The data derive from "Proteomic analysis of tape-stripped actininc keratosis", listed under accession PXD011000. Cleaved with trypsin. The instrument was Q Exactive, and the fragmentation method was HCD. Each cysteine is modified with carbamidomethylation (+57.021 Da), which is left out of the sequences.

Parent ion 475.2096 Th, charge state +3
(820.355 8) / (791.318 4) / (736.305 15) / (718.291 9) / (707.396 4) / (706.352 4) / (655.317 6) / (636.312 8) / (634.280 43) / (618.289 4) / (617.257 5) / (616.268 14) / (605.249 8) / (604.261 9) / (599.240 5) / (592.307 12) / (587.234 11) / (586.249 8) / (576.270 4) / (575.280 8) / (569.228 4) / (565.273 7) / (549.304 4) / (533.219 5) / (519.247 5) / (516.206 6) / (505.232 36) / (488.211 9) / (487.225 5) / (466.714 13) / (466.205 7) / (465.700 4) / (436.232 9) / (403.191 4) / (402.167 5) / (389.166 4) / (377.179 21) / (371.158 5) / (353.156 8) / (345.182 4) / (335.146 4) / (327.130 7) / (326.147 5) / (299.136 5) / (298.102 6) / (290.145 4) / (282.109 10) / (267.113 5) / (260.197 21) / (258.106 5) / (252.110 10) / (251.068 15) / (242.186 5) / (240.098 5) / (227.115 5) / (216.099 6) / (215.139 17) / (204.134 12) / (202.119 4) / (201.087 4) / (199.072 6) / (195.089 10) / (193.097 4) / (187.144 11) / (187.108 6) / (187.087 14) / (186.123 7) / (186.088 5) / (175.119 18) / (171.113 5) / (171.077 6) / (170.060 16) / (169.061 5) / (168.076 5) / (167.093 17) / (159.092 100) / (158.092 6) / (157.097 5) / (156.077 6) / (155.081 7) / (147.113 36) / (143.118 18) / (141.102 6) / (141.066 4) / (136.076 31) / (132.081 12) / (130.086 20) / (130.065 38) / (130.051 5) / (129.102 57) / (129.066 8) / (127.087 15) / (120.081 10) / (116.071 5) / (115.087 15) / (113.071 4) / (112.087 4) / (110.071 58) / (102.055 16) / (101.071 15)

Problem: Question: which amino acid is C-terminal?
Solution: Aspartate, D.

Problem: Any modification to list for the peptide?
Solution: Nope.

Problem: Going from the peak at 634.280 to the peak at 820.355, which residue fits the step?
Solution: Peak-to-peak difference 186.075; matches tryptophan (W), residue mass 186.079.

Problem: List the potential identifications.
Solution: NHHGSAWEQSRD
P(correct): 99%
Not ruled out: none close

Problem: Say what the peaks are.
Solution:
101.071  imm(Q)
102.055  imm(E)
110.071  imm(H)
112.087  imm(R-NH3)
159.092  imm(W)
195.089  b3++
216.099  int GSA
252.110  b2
258.106  b5-H2O++
267.113  b5++
290.145  y2
353.156  int HGSA
371.158  b3-H2O
377.179  y3
389.166  b3
402.167  y6-NH3++
487.225  y4-H2O
488.211  y4-NH3
505.232  y4
533.219  b5
586.249  b6-H2O
587.234  b6-NH3
604.261  b6
616.268  y5-H2O
617.257  y5-NH3
634.280  y5
820.355  y6

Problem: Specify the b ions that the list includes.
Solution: b2, b3, b5 and b6.

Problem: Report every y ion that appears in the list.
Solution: y2, y3, y4, y5 and y6.